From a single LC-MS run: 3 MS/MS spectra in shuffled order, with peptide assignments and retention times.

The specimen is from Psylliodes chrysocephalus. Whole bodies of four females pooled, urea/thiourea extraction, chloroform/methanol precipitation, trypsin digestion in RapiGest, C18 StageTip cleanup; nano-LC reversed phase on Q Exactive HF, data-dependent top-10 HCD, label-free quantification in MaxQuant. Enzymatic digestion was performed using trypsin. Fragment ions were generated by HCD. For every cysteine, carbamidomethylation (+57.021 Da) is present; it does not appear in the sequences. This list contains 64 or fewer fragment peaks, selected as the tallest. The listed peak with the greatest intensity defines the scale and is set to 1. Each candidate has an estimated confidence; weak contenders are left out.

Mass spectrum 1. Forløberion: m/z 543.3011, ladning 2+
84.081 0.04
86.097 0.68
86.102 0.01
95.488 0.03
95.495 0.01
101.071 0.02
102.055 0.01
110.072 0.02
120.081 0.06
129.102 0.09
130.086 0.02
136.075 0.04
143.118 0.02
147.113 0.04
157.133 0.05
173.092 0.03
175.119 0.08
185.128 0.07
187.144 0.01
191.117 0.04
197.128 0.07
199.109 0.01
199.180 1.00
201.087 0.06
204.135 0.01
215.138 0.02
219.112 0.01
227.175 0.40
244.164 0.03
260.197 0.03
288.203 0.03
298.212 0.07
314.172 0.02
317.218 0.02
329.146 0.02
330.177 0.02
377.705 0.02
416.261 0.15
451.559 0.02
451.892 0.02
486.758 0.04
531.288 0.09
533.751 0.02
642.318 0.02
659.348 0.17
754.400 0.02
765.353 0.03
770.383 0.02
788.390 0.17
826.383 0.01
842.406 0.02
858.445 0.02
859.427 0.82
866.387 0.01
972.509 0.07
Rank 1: IIAEQN[Deamidated]GAIR (prob. 99%)
Fragment matches:
84.081 0.04 = none
86.097 0.68 = Imm-L/I
86.102 0.01 = none
95.488 0.03 = none
95.495 0.01 = none
101.071 0.02 = Imm-Q
102.055 0.01 = Imm-E
110.072 0.02 = none
120.081 0.06 = none
129.102 0.09 = none
130.086 0.02 = none
136.075 0.04 = none
143.118 0.02 = none
147.113 0.04 = none
157.133 0.05 = int. IA-28
173.092 0.03 = int. AE-28
175.119 0.08 = y1
185.128 0.07 = int. IA
187.144 0.01 = none
191.117 0.04 = none
197.128 0.07 = none
199.109 0.01 = none
199.180 1.00 = a2
201.087 0.06 = int. AE
204.135 0.01 = none
215.138 0.02 = none
219.112 0.01 = none
227.175 0.40 = b2
244.164 0.03 = none
260.197 0.03 = none
288.203 0.03 = y2
298.212 0.07 = b3
314.172 0.02 = int. IAE
317.218 0.02 = none
329.146 0.02 = int. AEQ
330.177 0.02 = y6^2
377.705 0.02 = none
416.261 0.15 = y4
451.559 0.02 = none
451.892 0.02 = none
486.758 0.04 = y9^2
531.288 0.09 = y5
533.751 0.02 = none
642.318 0.02 = y6-17
659.348 0.17 = y6
754.400 0.02 = none
765.353 0.03 = none
770.383 0.02 = y7-18
788.390 0.17 = y7
826.383 0.01 = none
842.406 0.02 = y8-17
858.445 0.02 = none
859.427 0.82 = y8
866.387 0.01 = none
972.509 0.07 = y9
RT (min): 21.5

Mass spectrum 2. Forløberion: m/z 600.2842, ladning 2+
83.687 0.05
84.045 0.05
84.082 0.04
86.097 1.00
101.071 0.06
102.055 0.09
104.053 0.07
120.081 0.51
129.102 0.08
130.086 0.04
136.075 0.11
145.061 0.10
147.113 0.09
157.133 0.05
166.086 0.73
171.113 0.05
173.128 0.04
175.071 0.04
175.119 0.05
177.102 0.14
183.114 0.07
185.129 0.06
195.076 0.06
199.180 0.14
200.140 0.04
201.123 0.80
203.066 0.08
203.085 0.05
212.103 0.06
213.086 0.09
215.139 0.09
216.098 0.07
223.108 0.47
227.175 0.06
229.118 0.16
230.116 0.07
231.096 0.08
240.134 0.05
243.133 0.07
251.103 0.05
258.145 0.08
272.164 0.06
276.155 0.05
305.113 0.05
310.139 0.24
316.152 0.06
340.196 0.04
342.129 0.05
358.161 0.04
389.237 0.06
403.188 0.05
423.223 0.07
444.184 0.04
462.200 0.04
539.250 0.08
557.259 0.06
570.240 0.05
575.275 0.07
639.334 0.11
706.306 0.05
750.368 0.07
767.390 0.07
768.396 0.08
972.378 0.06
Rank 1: SDLSTAMALSGF (prob. 99%)
Fragment matches:
83.687 0.05 = none
84.045 0.05 = none
84.082 0.04 = none
86.097 1.00 = Imm-L/I
101.071 0.06 = none
102.055 0.09 = none
104.053 0.07 = Imm-M
120.081 0.51 = Imm-F
129.102 0.08 = none
130.086 0.04 = none
136.075 0.11 = none
145.061 0.10 = int. SG
147.113 0.09 = none
157.133 0.05 = int. AL-28
166.086 0.73 = y1
171.113 0.05 = none
173.128 0.04 = int. LS-28
175.071 0.04 = a2
175.119 0.05 = none
177.102 0.14 = none
183.114 0.07 = int. LS-18
185.129 0.06 = int. AL
195.076 0.06 = none
199.180 0.14 = none
200.140 0.04 = none
201.123 0.80 = int. LS
203.066 0.08 = b2
203.085 0.05 = int. AM
212.103 0.06 = none
213.086 0.09 = none
215.139 0.09 = none
216.098 0.07 = none
223.108 0.47 = y2
227.175 0.06 = none
229.118 0.16 = int. DL
230.116 0.07 = none
231.096 0.08 = none
240.134 0.05 = int. LSG-18
243.133 0.07 = none
251.103 0.05 = none
258.145 0.08 = int. LSG
272.164 0.06 = none
276.155 0.05 = none
305.113 0.05 = none
310.139 0.24 = y3
316.152 0.06 = b3
340.196 0.04 = none
342.129 0.05 = none
358.161 0.04 = none
389.237 0.06 = none
403.188 0.05 = none
423.223 0.07 = y4
444.184 0.04 = none
462.200 0.04 = none
539.250 0.08 = none
557.259 0.06 = b6-18
570.240 0.05 = none
575.275 0.07 = none
639.334 0.11 = none
706.306 0.05 = b7
750.368 0.07 = none
767.390 0.07 = none
768.396 0.08 = none
972.378 0.06 = none
RT (min): 79.6

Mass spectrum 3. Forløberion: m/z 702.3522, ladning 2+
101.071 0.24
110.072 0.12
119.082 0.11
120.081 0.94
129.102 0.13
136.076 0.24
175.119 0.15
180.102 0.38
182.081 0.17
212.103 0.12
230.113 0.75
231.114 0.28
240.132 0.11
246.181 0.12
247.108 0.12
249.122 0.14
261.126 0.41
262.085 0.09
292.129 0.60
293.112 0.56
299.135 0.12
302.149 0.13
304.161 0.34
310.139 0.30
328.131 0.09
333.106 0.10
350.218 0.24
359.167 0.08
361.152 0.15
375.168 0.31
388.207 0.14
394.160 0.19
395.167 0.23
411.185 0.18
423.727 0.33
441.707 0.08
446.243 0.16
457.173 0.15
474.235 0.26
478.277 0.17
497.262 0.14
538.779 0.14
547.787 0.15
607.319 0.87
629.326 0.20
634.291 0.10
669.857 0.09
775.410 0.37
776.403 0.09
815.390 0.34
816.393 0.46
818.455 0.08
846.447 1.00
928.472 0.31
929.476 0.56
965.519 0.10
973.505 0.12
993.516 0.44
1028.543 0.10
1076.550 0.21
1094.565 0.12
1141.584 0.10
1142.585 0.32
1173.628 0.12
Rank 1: IVHGAEPAAFTQY (prob. 99%)
Fragment matches:
101.071 0.24 = Imm-Q
110.072 0.12 = Imm-H
119.082 0.11 = none
120.081 0.94 = Imm-F
129.102 0.13 = none
136.076 0.24 = Imm-Y
175.119 0.15 = none
180.102 0.38 = none
182.081 0.17 = y1
212.103 0.12 = int. TQ-18
230.113 0.75 = int. TQ
231.114 0.28 = int. FT-18
240.132 0.11 = int. PAA
246.181 0.12 = none
247.108 0.12 = none
249.122 0.14 = int. FT
261.126 0.41 = none
262.085 0.09 = none
292.129 0.60 = y2-18
293.112 0.56 = y2-17
299.135 0.12 = none
302.149 0.13 = none
304.161 0.34 = b6^2
310.139 0.30 = y2
328.131 0.09 = none
333.106 0.10 = none
350.218 0.24 = b3
359.167 0.08 = none
361.152 0.15 = none
375.168 0.31 = none
388.207 0.14 = b8^2
394.160 0.19 = y3-17
395.167 0.23 = int. HGAE
411.185 0.18 = y3
423.727 0.33 = b9^2
441.707 0.08 = none
446.243 0.16 = none
457.173 0.15 = none
474.235 0.26 = none
478.277 0.17 = b5
497.262 0.14 = b10^2
538.779 0.14 = b11-18^2
547.787 0.15 = b11^2
607.319 0.87 = b6
629.326 0.20 = none
634.291 0.10 = none
669.857 0.09 = none
775.410 0.37 = b8
776.403 0.09 = none
815.390 0.34 = none
816.393 0.46 = none
818.455 0.08 = a9
846.447 1.00 = b9
928.472 0.31 = none
929.476 0.56 = none
965.519 0.10 = a10
973.505 0.12 = none
993.516 0.44 = b10
1028.543 0.10 = none
1076.550 0.21 = b11-18
1094.565 0.12 = b11
1141.584 0.10 = none
1142.585 0.32 = none
1173.628 0.12 = none
RT (min): 34.7